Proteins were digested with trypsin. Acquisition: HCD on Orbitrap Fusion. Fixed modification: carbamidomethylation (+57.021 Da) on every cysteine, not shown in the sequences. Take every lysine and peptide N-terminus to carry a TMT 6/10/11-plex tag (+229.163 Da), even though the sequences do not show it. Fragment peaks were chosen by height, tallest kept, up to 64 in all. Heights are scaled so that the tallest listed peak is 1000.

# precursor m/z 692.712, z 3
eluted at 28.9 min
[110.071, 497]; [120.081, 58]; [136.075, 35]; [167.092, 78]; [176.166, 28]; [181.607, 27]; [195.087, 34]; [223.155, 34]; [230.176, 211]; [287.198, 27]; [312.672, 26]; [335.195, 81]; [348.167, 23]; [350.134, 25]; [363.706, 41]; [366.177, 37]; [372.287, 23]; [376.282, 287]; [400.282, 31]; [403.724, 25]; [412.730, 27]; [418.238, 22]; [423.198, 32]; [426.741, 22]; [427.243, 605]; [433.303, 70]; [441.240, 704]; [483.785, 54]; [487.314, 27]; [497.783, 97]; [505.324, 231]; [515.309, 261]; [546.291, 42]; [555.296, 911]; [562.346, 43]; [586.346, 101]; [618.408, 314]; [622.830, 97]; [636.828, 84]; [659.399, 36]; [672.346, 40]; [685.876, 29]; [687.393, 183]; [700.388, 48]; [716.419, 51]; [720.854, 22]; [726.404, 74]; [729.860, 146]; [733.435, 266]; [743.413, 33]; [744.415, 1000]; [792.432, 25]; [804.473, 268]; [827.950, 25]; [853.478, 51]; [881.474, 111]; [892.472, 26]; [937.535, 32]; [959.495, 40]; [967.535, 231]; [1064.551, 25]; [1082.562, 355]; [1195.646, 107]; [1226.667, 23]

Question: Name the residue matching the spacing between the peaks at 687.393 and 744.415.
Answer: They sit 57.022 apart, and that matches glycine (G) (residue mass 57.021).

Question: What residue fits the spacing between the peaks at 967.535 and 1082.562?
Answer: The spacing of 115.027 matches aspartate (D), whose residue mass is 115.027.

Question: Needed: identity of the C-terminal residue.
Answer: Lysine (K)

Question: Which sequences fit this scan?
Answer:
  GIDATGHIDYADLEK (0.99)

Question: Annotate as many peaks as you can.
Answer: {"imm H": 110.07, "imm Y": 136.08, "internal GH-CO": 167.09, "internal GH": 195.09, "b_1+": 287.20, "internal DYA": 350.13, "internal HID": 366.18, "a_2+": 372.29, "y_1+": 376.28, "b_2+": 400.28, "internal GHID": 423.20, "b_7++": 441.24, "a_3+": 487.31, "b_8++": 497.78, "y_2+": 505.32, "b_3+": 515.31, "b_9-H2O++": 546.29, "b_9++": 555.30, "b_4+": 586.35, "y_3+": 618.41, "b_10++": 636.83, "a_5+": 659.40, "b_11++": 672.35, "b_5+": 687.39, "y_4-NH3+": 716.42, "b_12-H2O++": 720.85, "b_6-H2O+": 726.40, "b_12++": 729.86, "y_4+": 733.44, "b_6+": 744.42, "y_5+": 804.47, "a_7+": 853.48, "b_7+": 881.47, "y_6+": 967.54, "y_7-H2O+": 1064.55, "y_7+": 1082.56, "y_8+": 1195.65}

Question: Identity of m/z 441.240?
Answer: Ion: b_7++. m/z: 441.240. Corresponds to the first 7 residues (GIDATGH), charge 2+.

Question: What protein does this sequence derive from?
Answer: Serine hydroxymethyltransferase (glyA, Q8XA55), residues 146 to 160.

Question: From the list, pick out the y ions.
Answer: y1, y2, y3, y4, y5, y6, y7 and y8.